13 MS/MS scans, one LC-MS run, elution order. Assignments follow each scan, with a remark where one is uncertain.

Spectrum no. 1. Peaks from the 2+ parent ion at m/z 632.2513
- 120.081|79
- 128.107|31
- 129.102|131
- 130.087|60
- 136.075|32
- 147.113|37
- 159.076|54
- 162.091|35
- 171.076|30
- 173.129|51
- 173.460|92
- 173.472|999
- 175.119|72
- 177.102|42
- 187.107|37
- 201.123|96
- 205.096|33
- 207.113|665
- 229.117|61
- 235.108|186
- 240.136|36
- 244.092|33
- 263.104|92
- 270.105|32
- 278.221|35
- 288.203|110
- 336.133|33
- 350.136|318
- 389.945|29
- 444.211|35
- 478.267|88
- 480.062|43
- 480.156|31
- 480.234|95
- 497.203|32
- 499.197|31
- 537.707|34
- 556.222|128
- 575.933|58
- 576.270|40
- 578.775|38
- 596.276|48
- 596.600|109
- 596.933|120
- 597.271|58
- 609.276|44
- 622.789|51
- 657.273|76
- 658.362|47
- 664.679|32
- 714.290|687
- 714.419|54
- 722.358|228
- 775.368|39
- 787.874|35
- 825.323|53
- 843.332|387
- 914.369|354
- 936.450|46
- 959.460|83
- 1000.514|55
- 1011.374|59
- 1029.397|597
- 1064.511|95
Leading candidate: SFDAEGTGYC(cm)R (prob. 99%)
Assigned peaks:
- 120.081|79 (F immonium)
- 128.107|31 (?)
- 129.102|131 (?)
- 130.087|60 (?)
- 136.075|32 (Y immonium)
- 147.113|37 (?)
- 159.076|54 (internal-GT)
- 162.091|35 (?)
- 171.076|30 (?)
- 173.129|51 (?)
- 173.460|92 (?)
- 173.472|999 (?)
- 175.119|72 (y1)
- 177.102|42 (?)
- 187.107|37 (?)
- 201.123|96 (?)
- 205.096|33 (?)
- 207.113|665 (a2)
- 229.117|61 (?)
- 235.108|186 (b2)
- 240.136|36 (?)
- 244.092|33 (?)
- 263.104|92 (internal-FD)
- 270.105|32 (?)
- 278.221|35 (?)
- 288.203|110 (?)
- 336.133|33 (y2)
- 350.136|318 (b3)
- 389.945|29 (?)
- 444.211|35 (?)
- 478.267|88 (?)
- 480.062|43 (?)
- 480.156|31 (?)
- 480.234|95 (?)
- 497.203|32 (?)
- 499.197|31 (y3)
- 537.707|34 (?)
- 556.222|128 (y4)
- 575.933|58 (?)
- 576.270|40 (?)
- 578.775|38 (?)
- 596.276|48 (?)
- 596.600|109 (?)
- 596.933|120 (?)
- 597.271|58 (?)
- 609.276|44 (?)
- 622.789|51 (?)
- 657.273|76 (y5)
- 658.362|47 (?)
- 664.679|32 (?)
- 714.290|687 (y6)
- 714.419|54 (?)
- 722.358|228 (?)
- 775.368|39 (?)
- 787.874|35 (?)
- 825.323|53 (y7-H2O)
- 843.332|387 (y7)
- 914.369|354 (y8)
- 936.450|46 (?)
- 959.460|83 (?)
- 1000.514|55 (?)
- 1011.374|59 (?)
- 1029.397|597 (y9)
- 1064.511|95 (?)

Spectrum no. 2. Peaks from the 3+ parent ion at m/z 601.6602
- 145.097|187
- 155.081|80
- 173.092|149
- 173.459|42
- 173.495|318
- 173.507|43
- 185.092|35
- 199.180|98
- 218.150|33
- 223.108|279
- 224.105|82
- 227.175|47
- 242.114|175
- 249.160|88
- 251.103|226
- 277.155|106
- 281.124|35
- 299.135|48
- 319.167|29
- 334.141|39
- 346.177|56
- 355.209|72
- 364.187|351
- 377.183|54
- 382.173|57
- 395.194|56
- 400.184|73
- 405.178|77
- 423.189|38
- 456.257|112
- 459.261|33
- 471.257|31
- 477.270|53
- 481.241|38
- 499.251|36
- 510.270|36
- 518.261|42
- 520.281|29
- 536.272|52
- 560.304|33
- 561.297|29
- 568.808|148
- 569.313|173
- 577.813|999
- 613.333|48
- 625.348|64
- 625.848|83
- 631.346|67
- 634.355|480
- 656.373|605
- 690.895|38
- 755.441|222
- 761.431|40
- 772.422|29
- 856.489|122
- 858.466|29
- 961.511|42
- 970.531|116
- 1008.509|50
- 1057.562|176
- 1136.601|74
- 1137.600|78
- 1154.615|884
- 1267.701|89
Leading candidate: ATSYILPSNTVSLTHAK (prob. 99%)
Assigned peaks:
- 145.097|187 (a2)
- 155.081|80 (b2-H2O)
- 173.092|149 (b2)
- 173.459|42 (?)
- 173.495|318 (?)
- 173.507|43 (?)
- 185.092|35 (internal-PS)
- 199.180|98 (internal-IL-CO)
- 218.150|33 (y2)
- 223.108|279 (internal-SY-CO)
- 224.105|82 (?)
- 227.175|47 (internal-IL)
- 242.114|175 (b3-H2O)
- 249.160|88 (internal-YI-CO)
- 251.103|226 (internal-SY)
- 277.155|106 (internal-YI)
- 281.124|35 (internal-PSN-H2O)
- 299.135|48 (internal-PSN)
- 319.167|29 (?)
- 334.141|39 (?)
- 346.177|56 (internal-SYI-H2O)
- 355.209|72 (y3)
- 364.187|351 (internal-SYI)
- 377.183|54 (?)
- 382.173|57 (?)
- 395.194|56 (a4)
- 400.184|73 (internal-PSNT)
- 405.178|77 (b4-H2O)
- 423.189|38 (b4)
- 456.257|112 (y4)
- 459.261|33 (?)
- 471.257|31 (?)
- 477.270|53 (internal-SYIL)
- 481.241|38 (?)
- 499.251|36 (internal-PSNTV)
- 510.270|36 (?)
- 518.261|42 (b5-H2O)
- 520.281|29 (y10-H2O++)
- 536.272|52 (b5)
- 560.304|33 (?)
- 561.297|29 (?)
- 568.808|148 (y11-H2O++)
- 569.313|173 (y11-H2O++ isotope)
- 577.813|999 (y11++)
- 613.333|48 (?)
- 625.348|64 (y12-H2O++)
- 625.848|83 (y12-H2O++ isotope)
- 631.346|67 (b6-H2O)
- 634.355|480 (y12++)
- 656.373|605 (y6)
- 690.895|38 (y13++)
- 755.441|222 (y7)
- 761.431|40 (?)
- 772.422|29 (y14++)
- 856.489|122 (y8)
- 858.466|29 (?)
- 961.511|42 (?)
- 970.531|116 (y9)
- 1008.509|50 (?)
- 1057.562|176 (y10)
- 1136.601|74 (y11-H2O)
- 1137.600|78 (y11-NH3)
- 1154.615|884 (y11)
- 1267.701|89 (y12)

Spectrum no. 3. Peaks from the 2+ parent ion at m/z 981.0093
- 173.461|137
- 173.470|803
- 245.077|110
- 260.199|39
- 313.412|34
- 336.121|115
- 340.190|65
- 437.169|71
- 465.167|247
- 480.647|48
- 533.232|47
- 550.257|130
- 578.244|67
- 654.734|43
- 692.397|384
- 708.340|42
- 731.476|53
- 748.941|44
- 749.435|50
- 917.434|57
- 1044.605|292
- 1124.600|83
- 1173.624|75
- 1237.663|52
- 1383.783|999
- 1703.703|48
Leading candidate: GYDEIPLEPTDKTEILK (prob. 90%)
Assigned peaks:
- 173.461|137 (?)
- 173.470|803 (?)
- 245.077|110 (internal-DE)
- 260.199|39 (y2)
- 313.412|34 (?)
- 336.121|115 (b3)
- 340.190|65 (internal-EIP)
- 437.169|71 (a4)
- 465.167|247 (b4)
- 480.647|48 (?)
- 533.232|47 (?)
- 550.257|130 (a5)
- 578.244|67 (b5)
- 654.734|43 (?)
- 692.397|384 (y12++)
- 708.340|42 (?)
- 731.476|53 (y6)
- 748.941|44 (y13++)
- 749.435|50 (?)
- 917.434|57 (b8)
- 1044.605|292 (y9)
- 1124.600|83 (?)
- 1173.624|75 (?)
- 1237.663|52 (?)
- 1383.783|999 (y12)
- 1703.703|48 (?)

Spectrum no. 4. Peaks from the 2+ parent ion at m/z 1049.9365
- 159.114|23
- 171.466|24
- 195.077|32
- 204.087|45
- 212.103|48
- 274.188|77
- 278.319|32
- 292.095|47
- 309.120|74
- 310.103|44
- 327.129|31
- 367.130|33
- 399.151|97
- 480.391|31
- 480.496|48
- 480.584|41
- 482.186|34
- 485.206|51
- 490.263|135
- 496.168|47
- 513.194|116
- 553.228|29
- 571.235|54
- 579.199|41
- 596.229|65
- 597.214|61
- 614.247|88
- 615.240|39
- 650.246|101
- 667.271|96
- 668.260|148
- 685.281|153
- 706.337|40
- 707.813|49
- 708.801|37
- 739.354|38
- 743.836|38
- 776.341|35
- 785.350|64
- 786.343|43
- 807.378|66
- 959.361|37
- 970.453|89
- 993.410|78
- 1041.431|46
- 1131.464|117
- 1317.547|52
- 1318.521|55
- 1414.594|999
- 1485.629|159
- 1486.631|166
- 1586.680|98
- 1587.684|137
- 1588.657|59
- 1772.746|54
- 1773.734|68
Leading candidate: NPDGETAPWC(cm)YTTDSEVR (prob. 99%)
Assigned peaks:
- 159.114|23 (?)
- 171.466|24 (?)
- 195.077|32 (b2-NH3)
- 204.087|45 (?)
- 212.103|48 (b2)
- 274.188|77 (y2)
- 278.319|32 (?)
- 292.095|47 (?)
- 309.120|74 (b3-H2O)
- 310.103|44 (b3-NH3)
- 327.129|31 (b3)
- 367.130|33 (b4-NH3)
- 399.151|97 (internal-PDGE)
- 480.391|31 (?)
- 480.496|48 (?)
- 480.584|41 (?)
- 482.186|34 (?)
- 485.206|51 (?)
- 490.263|135 (y4)
- 496.168|47 (b5-NH3)
- 513.194|116 (b5)
- 553.228|29 (?)
- 571.235|54 (internal-PDGETA)
- 579.199|41 (?)
- 596.229|65 (b6-H2O)
- 597.214|61 (b6-NH3)
- 614.247|88 (b6)
- 615.240|39 (?)
- 650.246|101 (?)
- 667.271|96 (b7-H2O)
- 668.260|148 (b7-NH3)
- 685.281|153 (b7)
- 706.337|40 (y6)
- 707.813|49 (?)
- 708.801|37 (?)
- 739.354|38 (?)
- 743.836|38 (?)
- 776.341|35 (?)
- 785.350|64 (?)
- 786.343|43 (?)
- 807.378|66 (y7)
- 959.361|37 (?)
- 970.453|89 (y8)
- 993.410|78 (?)
- 1041.431|46 (precursor-NH3++)
- 1131.464|117 (y9)
- 1317.547|52 (y10)
- 1318.521|55 (?)
- 1414.594|999 (y11)
- 1485.629|159 (y12)
- 1486.631|166 (y12 isotope)
- 1586.680|98 (y13)
- 1587.684|137 (y13 isotope)
- 1588.657|59 (?)
- 1772.746|54 (y15)
- 1773.734|68 (?)

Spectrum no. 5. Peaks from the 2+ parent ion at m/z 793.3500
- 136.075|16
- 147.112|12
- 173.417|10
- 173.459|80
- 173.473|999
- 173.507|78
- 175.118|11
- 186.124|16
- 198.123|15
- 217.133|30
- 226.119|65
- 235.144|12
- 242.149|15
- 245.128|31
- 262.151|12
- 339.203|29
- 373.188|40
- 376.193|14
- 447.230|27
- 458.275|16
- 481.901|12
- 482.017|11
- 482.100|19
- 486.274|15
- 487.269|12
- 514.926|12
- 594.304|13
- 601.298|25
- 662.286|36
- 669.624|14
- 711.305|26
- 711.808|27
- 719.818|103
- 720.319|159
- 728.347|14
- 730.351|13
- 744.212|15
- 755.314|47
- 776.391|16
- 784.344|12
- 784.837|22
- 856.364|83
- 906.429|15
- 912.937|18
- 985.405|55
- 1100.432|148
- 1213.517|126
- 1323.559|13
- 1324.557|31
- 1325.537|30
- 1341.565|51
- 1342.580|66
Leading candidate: FPQLDETC(cm)FANSR (prob. 99%)
Assigned peaks:
- 136.075|16 (?)
- 147.112|12 (?)
- 173.417|10 (?)
- 173.459|80 (?)
- 173.473|999 (?)
- 173.507|78 (?)
- 175.118|11 (y1)
- 186.124|16 (?)
- 198.123|15 (?)
- 217.133|30 (a2)
- 226.119|65 (?)
- 235.144|12 (?)
- 242.149|15 (?)
- 245.128|31 (b2)
- 262.151|12 (y2)
- 339.203|29 (internal-PQL)
- 373.188|40 (b3)
- 376.193|14 (y3)
- 447.230|27 (y4)
- 458.275|16 (a4)
- 481.901|12 (?)
- 482.017|11 (?)
- 482.100|19 (?)
- 486.274|15 (b4)
- 487.269|12 (?)
- 514.926|12 (?)
- 594.304|13 (y5)
- 601.298|25 (b5)
- 662.286|36 (y11-H2O++)
- 669.624|14 (?)
- 711.305|26 (y12-NH3++)
- 711.808|27 (y12-NH3++ isotope)
- 719.818|103 (y12++)
- 720.319|159 (y12++ isotope)
- 728.347|14 (?)
- 730.351|13 (b6)
- 744.212|15 (?)
- 755.314|47 (y6)
- 776.391|16 (?)
- 784.344|12 (precursor-H2O++)
- 784.837|22 (precursor-NH3++)
- 856.364|83 (y7)
- 906.429|15 (?)
- 912.937|18 (?)
- 985.405|55 (y8)
- 1100.432|148 (y9)
- 1213.517|126 (y10)
- 1323.559|13 (y11-H2O)
- 1324.557|31 (b11)
- 1325.537|30 (?)
- 1341.565|51 (y11)
- 1342.580|66 (y11 isotope)

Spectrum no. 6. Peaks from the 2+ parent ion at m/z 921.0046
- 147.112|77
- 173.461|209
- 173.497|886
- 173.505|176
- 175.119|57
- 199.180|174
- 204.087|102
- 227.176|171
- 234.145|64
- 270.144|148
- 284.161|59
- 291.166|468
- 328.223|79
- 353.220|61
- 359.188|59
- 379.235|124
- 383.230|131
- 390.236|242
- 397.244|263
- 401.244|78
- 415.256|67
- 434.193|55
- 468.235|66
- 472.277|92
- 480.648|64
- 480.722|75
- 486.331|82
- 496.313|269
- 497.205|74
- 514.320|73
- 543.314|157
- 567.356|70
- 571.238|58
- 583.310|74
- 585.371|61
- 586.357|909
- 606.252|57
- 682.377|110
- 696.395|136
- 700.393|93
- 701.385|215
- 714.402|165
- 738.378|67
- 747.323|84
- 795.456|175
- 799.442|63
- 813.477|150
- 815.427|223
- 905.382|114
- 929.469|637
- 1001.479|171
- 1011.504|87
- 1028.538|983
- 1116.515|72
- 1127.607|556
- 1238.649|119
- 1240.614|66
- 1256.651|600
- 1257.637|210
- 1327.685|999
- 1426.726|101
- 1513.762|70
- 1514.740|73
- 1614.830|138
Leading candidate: LITSVAEVVNNDPVVGSK (prob. 99%)
Assigned peaks:
- 147.112|77 (y1)
- 173.461|209 (?)
- 173.497|886 (?)
- 173.505|176 (?)
- 175.119|57 (?)
- 199.180|174 (a2)
- 204.087|102 (?)
- 227.176|171 (b2)
- 234.145|64 (y2)
- 270.144|148 (?)
- 284.161|59 (?)
- 291.166|468 (y3)
- 328.223|79 (b3)
- 353.220|61 (internal-PVVG)
- 359.188|59 (?)
- 379.235|124 (?)
- 383.230|131 (?)
- 390.236|242 (y4)
- 397.244|263 (b4-H2O)
- 401.244|78 (?)
- 415.256|67 (b4)
- 434.193|55 (?)
- 468.235|66 (?)
- 472.277|92 (y5-NH3)
- 480.648|64 (?)
- 480.722|75 (?)
- 486.331|82 (a5)
- 496.313|269 (b5-H2O)
- 497.205|74 (?)
- 514.320|73 (b5)
- 543.314|157 (?)
- 567.356|70 (b6-H2O)
- 571.238|58 (?)
- 583.310|74 (?)
- 585.371|61 (?)
- 586.357|909 (y6)
- 606.252|57 (?)
- 682.377|110 (?)
- 696.395|136 (b7-H2O)
- 700.393|93 (?)
- 701.385|215 (y7)
- 714.402|165 (b7)
- 738.378|67 (?)
- 747.323|84 (?)
- 795.456|175 (b8-H2O)
- 799.442|63 (?)
- 813.477|150 (b8)
- 815.427|223 (y8)
- 905.382|114 (?)
- 929.469|637 (y9)
- 1001.479|171 (?)
- 1011.504|87 (y10-NH3)
- 1028.538|983 (y10)
- 1116.515|72 (?)
- 1127.607|556 (y11)
- 1238.649|119 (?)
- 1240.614|66 (?)
- 1256.651|600 (y12)
- 1257.637|210 (?)
- 1327.685|999 (y13)
- 1426.726|101 (?)
- 1513.762|70 (?)
- 1514.740|73 (?)
- 1614.830|138 (y16)

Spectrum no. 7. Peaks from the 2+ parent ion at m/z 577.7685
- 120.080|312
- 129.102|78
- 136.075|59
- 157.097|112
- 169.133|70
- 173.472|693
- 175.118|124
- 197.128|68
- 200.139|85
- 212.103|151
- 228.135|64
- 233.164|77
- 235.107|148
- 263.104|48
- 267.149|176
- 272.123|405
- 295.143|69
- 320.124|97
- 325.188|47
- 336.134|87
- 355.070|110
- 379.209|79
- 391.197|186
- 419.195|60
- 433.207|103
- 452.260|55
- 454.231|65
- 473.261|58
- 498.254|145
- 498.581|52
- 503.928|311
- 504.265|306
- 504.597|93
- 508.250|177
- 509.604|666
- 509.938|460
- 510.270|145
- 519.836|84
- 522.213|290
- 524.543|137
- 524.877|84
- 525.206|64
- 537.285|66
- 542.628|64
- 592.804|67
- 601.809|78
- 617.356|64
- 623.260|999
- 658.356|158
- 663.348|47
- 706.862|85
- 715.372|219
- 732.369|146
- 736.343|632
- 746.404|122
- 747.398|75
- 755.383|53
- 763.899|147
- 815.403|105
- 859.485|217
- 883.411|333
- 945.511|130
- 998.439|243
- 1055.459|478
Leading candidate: VGDFLTWC(cm)R (prob. 99%)
Assigned peaks:
- 120.080|312 (F immonium)
- 129.102|78 (a2)
- 136.075|59 (?)
- 157.097|112 (b2)
- 169.133|70 (?)
- 173.472|693 (?)
- 175.118|124 (y1)
- 197.128|68 (?)
- 200.139|85 (?)
- 212.103|151 (?)
- 228.135|64 (?)
- 233.164|77 (?)
- 235.107|148 (?)
- 263.104|48 (?)
- 267.149|176 (?)
- 272.123|405 (b3)
- 295.143|69 (?)
- 320.124|97 (internal-GDF)
- 325.188|47 (?)
- 336.134|87 (y2)
- 355.070|110 (?)
- 379.209|79 (?)
- 391.197|186 (a4)
- 419.195|60 (b4)
- 433.207|103 (y6-H2O++)
- 452.260|55 (?)
- 454.231|65 (?)
- 473.261|58 (?)
- 498.254|145 (?)
- 498.581|52 (?)
- 503.928|311 (?)
- 504.265|306 (?)
- 504.597|93 (?)
- 508.250|177 (?)
- 509.604|666 (?)
- 509.938|460 (?)
- 510.270|145 (?)
- 519.836|84 (?)
- 522.213|290 (y3)
- 524.543|137 (?)
- 524.877|84 (?)
- 525.206|64 (?)
- 537.285|66 (?)
- 542.628|64 (?)
- 592.804|67 (?)
- 601.809|78 (?)
- 617.356|64 (?)
- 623.260|999 (y4)
- 658.356|158 (?)
- 663.348|47 (?)
- 706.862|85 (?)
- 715.372|219 (?)
- 732.369|146 (?)
- 736.343|632 (y5)
- 746.404|122 (?)
- 747.398|75 (?)
- 755.383|53 (?)
- 763.899|147 (?)
- 815.403|105 (?)
- 859.485|217 (?)
- 883.411|333 (y6)
- 945.511|130 (?)
- 998.439|243 (y7)
- 1055.459|478 (y8)

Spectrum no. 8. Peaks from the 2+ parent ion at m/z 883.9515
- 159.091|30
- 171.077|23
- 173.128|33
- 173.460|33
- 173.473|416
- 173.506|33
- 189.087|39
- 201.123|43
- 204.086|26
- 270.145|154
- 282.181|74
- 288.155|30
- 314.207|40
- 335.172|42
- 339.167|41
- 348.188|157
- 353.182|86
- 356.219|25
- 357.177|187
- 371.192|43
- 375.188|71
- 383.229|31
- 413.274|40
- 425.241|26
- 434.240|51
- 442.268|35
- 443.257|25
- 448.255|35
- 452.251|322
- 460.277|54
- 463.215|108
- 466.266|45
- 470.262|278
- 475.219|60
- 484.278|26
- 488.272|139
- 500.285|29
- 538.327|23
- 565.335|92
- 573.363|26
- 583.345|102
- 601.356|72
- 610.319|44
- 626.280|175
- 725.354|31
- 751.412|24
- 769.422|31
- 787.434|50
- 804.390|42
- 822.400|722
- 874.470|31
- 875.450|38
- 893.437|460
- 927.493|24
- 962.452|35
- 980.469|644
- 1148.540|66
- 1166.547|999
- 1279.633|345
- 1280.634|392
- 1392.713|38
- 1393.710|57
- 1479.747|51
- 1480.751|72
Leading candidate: STVSLIWSAPVYDGGSK (prob. 99%)
Assigned peaks:
- 159.091|30 (W immonium)
- 171.077|23 (b2-H2O)
- 173.128|33 (internal-TV-CO)
- 173.460|33 (?)
- 173.473|416 (?)
- 173.506|33 (?)
- 189.087|39 (b2)
- 201.123|43 (internal-TV)
- 204.086|26 (?)
- 270.145|154 (b3-H2O)
- 282.181|74 (?)
- 288.155|30 (b3)
- 314.207|40 (internal-SLI)
- 335.172|42 (?)
- 339.167|41 (?)
- 348.188|157 (y4)
- 353.182|86 (?)
- 356.219|25 (?)
- 357.177|187 (b4-H2O)
- 371.192|43 (?)
- 375.188|71 (b4)
- 383.229|31 (?)
- 413.274|40 (internal-VSLI)
- 425.241|26 (?)
- 434.240|51 (?)
- 442.268|35 (?)
- 443.257|25 (?)
- 448.255|35 (?)
- 452.251|322 (?)
- 460.277|54 (a5)
- 463.215|108 (y5)
- 466.266|45 (?)
- 470.262|278 (b5-H2O)
- 475.219|60 (internal-PVYD)
- 484.278|26 (?)
- 488.272|139 (b5)
- 500.285|29 (internal-SLIW)
- 538.327|23 (?)
- 565.335|92 (?)
- 573.363|26 (a6)
- 583.345|102 (b6-H2O)
- 601.356|72 (b6)
- 610.319|44 (?)
- 626.280|175 (y6)
- 725.354|31 (?)
- 751.412|24 (?)
- 769.422|31 (b7-H2O)
- 787.434|50 (b7)
- 804.390|42 (y8-H2O)
- 822.400|722 (y8)
- 874.470|31 (b8)
- 875.450|38 (?)
- 893.437|460 (y9)
- 927.493|24 (b9-H2O)
- 962.452|35 (y10-H2O)
- 980.469|644 (y10)
- 1148.540|66 (y11-H2O)
- 1166.547|999 (y11)
- 1279.633|345 (y12)
- 1280.634|392 (y12 isotope)
- 1392.713|38 (y13)
- 1393.710|57 (y13 isotope)
- 1479.747|51 (y14)
- 1480.751|72 (y14 isotope)

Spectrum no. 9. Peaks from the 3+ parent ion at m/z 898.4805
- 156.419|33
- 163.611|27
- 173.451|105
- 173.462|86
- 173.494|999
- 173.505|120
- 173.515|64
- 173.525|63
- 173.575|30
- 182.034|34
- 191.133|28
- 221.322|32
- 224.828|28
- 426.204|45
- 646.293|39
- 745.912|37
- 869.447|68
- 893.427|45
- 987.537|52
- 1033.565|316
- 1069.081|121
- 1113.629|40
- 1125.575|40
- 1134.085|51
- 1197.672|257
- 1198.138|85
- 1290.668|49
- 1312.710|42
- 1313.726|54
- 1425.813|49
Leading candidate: ISVGAEAPSTVGAQLDPIQLSIFSHR (prob. 90%)
Assigned peaks:
- 156.419|33 (?)
- 163.611|27 (?)
- 173.451|105 (?)
- 173.462|86 (?)
- 173.494|999 (?)
- 173.505|120 (?)
- 173.515|64 (?)
- 173.525|63 (?)
- 173.575|30 (?)
- 182.034|34 (?)
- 191.133|28 (?)
- 221.322|32 (?)
- 224.828|28 (?)
- 426.204|45 (?)
- 646.293|39 (?)
- 745.912|37 (?)
- 869.447|68 (?)
- 893.427|45 (?)
- 987.537|52 (y8)
- 1033.565|316 (y19++)
- 1069.081|121 (y20++)
- 1113.629|40 (?)
- 1125.575|40 (?)
- 1134.085|51 (?)
- 1197.672|257 (y10)
- 1198.138|85 (?)
- 1290.668|49 (y25++)
- 1312.710|42 (y11)
- 1313.726|54 (?)
- 1425.813|49 (y12)

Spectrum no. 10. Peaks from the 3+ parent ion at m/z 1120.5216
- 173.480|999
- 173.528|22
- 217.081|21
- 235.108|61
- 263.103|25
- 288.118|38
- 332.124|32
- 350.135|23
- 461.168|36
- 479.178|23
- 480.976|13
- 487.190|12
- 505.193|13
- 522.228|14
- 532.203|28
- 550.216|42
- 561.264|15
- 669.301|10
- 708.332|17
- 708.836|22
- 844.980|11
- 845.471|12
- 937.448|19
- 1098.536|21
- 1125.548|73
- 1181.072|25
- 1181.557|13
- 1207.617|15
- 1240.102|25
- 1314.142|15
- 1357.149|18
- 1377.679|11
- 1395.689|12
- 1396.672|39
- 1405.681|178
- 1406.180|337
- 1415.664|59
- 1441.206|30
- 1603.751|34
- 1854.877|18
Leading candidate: DFSEAPSFTQPLADHISTPGYSTQLFC(cm)SVR (prob. 90%)
Assigned peaks:
- 173.480|999 (?)
- 173.528|22 (?)
- 217.081|21 (?)
- 235.108|61 (a2)
- 263.103|25 (b2)
- 288.118|38 (internal-SEA)
- 332.124|32 (b3-H2O)
- 350.135|23 (b3)
- 461.168|36 (b4-H2O)
- 479.178|23 (b4)
- 480.976|13 (?)
- 487.190|12 (?)
- 505.193|13 (?)
- 522.228|14 (y4)
- 532.203|28 (b5-H2O)
- 550.216|42 (b5)
- 561.264|15 (internal-PSFTQ)
- 669.301|10 (y5)
- 708.332|17 (y12++)
- 708.836|22 (y12++ isotope)
- 844.980|11 (?)
- 845.471|12 (?)
- 937.448|19 (?)
- 1098.536|21 (y9)
- 1125.548|73 (y20++)
- 1181.072|25 (y21-NH3++)
- 1181.557|13 (?)
- 1207.617|15 (?)
- 1240.102|25 (y22++)
- 1314.142|15 (?)
- 1357.149|18 (y24++)
- 1377.679|11 (?)
- 1395.689|12 (?)
- 1396.672|39 (y25-H2O++)
- 1405.681|178 (y25++)
- 1406.180|337 (y25++ isotope)
- 1415.664|59 (y12)
- 1441.206|30 (y26++)
- 1603.751|34 (y14)
- 1854.877|18 (?)

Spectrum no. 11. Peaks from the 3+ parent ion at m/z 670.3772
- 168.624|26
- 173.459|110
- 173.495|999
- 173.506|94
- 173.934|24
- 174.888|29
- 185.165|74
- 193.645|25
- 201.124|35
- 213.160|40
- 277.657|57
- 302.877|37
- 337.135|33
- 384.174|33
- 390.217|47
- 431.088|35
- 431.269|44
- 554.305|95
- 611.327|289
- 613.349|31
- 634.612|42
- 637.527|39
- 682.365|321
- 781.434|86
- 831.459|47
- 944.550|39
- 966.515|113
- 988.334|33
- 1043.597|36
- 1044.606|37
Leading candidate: VLAFLSLAEVGQVAGPGPQR (prob. 90%)
Assigned peaks:
- 168.624|26 (?)
- 173.459|110 (?)
- 173.495|999 (?)
- 173.506|94 (?)
- 173.934|24 (?)
- 174.888|29 (?)
- 185.165|74 (a2)
- 193.645|25 (?)
- 201.124|35 (internal-LS)
- 213.160|40 (b2)
- 277.657|57 (y5++)
- 302.877|37 (?)
- 337.135|33 (?)
- 384.174|33 (?)
- 390.217|47 (?)
- 431.088|35 (?)
- 431.269|44 (b4)
- 554.305|95 (y5)
- 611.327|289 (y6)
- 613.349|31 (?)
- 634.612|42 (?)
- 637.527|39 (?)
- 682.365|321 (y7)
- 781.434|86 (y8)
- 831.459|47 (?)
- 944.550|39 (b9)
- 966.515|113 (y10)
- 988.334|33 (?)
- 1043.597|36 (?)
- 1044.606|37 (?)

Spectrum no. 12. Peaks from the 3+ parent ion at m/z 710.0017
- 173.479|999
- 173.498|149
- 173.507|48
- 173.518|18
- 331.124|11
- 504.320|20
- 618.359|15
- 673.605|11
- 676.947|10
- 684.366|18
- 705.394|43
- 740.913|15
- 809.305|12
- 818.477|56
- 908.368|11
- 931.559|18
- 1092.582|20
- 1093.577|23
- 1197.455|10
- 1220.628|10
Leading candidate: ESDFSQDVQC(cm)IISNPLFK (prob. 90%)
Assigned peaks:
- 173.479|999 (?)
- 173.498|149 (?)
- 173.507|48 (?)
- 173.518|18 (?)
- 331.124|11 (?)
- 504.320|20 (y4)
- 618.359|15 (y5)
- 673.605|11 (?)
- 676.947|10 (?)
- 684.366|18 (?)
- 705.394|43 (y6)
- 740.913|15 (?)
- 809.305|12 (b7)
- 818.477|56 (y7)
- 908.368|11 (b8)
- 931.559|18 (y8)
- 1092.582|20 (y9)
- 1093.577|23 (y9 isotope)
- 1197.455|10 (b10)
- 1220.628|10 (y10)

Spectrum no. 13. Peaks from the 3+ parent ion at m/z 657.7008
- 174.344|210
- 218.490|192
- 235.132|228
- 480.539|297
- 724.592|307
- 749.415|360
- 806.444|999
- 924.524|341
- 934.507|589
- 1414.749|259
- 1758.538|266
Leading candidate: QQLAGLIAELQGSLSSLSR (prob. 60%)
Assigned peaks:
- 174.344|210 (?)
- 218.490|192 (?)
- 235.132|228 (?)
- 480.539|297 (?)
- 724.592|307 (?)
- 749.415|360 (y7)
- 806.444|999 (y8)
- 924.524|341 (b9)
- 934.507|589 (y9)
- 1414.749|259 (?)
- 1758.538|266 (?)

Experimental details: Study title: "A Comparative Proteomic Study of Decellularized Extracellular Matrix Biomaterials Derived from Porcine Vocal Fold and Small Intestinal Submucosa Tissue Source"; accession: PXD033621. The biological source of the sample is Sus scrofa. The study compares the proteomes of decellularized extracellular matrix (dECM) biomaterials from two porcine tissue sources. Native vocal fold tissue, vocal fold dECM, and a commercial small intestinal submucosa dECM were each analysed in six runs. Sample conditions: material: vocal fold; treatment: decellularized. The digesting enzyme was trypsin. The instrument in this experiment was Orbitrap Fusion.